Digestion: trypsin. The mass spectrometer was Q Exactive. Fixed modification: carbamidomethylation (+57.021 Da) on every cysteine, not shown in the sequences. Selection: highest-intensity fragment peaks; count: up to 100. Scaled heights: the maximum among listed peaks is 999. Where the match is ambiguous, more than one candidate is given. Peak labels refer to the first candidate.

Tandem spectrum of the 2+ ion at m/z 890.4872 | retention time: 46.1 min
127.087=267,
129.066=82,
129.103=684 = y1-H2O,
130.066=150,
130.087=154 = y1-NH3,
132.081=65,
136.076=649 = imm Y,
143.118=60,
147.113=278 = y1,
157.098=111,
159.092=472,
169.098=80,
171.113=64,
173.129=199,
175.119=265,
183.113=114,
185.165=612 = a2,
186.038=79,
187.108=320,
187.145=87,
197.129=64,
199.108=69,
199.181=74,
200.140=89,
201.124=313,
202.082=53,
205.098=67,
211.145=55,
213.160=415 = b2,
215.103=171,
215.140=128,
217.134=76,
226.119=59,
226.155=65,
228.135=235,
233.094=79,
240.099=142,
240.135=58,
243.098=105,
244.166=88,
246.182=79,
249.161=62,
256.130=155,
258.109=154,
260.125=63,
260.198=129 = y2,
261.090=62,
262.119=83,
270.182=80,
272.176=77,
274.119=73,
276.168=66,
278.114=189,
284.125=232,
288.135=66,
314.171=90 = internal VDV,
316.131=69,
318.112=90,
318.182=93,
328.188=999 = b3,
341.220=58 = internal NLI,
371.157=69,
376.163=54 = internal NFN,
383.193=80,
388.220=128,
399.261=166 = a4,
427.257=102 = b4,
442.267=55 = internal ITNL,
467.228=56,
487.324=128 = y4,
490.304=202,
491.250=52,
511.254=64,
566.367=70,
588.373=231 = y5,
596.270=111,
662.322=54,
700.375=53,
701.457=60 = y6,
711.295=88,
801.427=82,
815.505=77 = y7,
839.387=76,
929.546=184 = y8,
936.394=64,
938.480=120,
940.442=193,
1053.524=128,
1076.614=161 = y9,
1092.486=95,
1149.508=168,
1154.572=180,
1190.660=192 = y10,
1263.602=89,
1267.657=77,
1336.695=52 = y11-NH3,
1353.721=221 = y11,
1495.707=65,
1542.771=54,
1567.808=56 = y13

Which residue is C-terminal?
Lysine, symbol K.

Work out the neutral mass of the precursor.
From (m/z − 1.00728) × 2 we get 1778.960 Da.

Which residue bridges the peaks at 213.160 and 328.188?
With a residue mass of 115.027, aspartate (D) matches the gap of 115.028.

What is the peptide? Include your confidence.
- LVDVYNFNNITNLIK (0.99)

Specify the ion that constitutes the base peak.
The ion b3 accounts for m/z 328.188: the first 3 residues (LVD), charge 1+.

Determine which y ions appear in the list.
y1, y2, y4, y5, y6, y7, y8, y9, y10, y11 and y13.

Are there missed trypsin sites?
No.